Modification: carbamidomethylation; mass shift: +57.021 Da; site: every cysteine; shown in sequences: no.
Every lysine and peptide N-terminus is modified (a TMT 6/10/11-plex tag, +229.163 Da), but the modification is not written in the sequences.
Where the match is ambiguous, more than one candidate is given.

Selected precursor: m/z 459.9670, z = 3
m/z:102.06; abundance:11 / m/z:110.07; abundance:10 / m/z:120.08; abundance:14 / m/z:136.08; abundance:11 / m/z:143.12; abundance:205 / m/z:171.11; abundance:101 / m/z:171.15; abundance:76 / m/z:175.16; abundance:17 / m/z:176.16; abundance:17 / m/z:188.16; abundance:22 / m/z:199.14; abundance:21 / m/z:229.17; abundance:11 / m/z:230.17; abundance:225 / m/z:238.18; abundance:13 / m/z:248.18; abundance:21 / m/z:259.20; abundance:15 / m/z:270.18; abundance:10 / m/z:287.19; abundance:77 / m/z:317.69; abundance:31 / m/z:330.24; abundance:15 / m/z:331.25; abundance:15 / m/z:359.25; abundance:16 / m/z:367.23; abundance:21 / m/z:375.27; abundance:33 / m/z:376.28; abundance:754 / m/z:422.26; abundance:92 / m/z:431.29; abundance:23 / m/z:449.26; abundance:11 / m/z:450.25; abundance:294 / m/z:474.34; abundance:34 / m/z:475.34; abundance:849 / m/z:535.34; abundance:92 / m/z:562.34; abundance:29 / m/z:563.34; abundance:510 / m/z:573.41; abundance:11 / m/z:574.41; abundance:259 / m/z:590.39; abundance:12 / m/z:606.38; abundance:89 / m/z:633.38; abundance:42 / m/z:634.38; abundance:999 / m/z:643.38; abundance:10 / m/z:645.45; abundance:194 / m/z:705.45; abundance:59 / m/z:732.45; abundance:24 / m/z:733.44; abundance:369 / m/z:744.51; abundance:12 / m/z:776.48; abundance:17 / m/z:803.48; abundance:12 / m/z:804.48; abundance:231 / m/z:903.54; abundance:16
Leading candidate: GYLAVAVVK
Confidence: almost certain
Chemical formula: C60[13C]8H114N12[15N]2O15
Precursor mass error: -0.4 ppm
Explained intensity: 93%
Backbone bonds with an ion: 8 of 8
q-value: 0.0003
Observed mass: 1376.879 Da
Assignments:
136.08 → imm(Y)
143.12 → int. AV-CO
171.11 → int. AV
171.15 → int. VV-CO
199.14 → int. VV
230.17 → cleaved tag
238.18 → y2++
259.20 → a1
270.18 → int. VAV
287.19 → b1
359.25 → y1-NH3
376.28 → y1
422.26 → a2
450.25 → b2
475.34 → y2
535.34 → a3
563.34 → b3
574.41 → y3
606.38 → a4
634.38 → b4
645.45 → y4
705.45 → a5
733.44 → b5
744.51 → y5
776.48 → a6
804.48 → b6
903.54 → b7

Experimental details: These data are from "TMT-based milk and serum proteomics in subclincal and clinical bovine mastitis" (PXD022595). The biological source of the sample is Bos taurus. Recorded for this sample: material: serum. The proteins had been digested by trypsin. Instrument of acquisition: Q Exactive.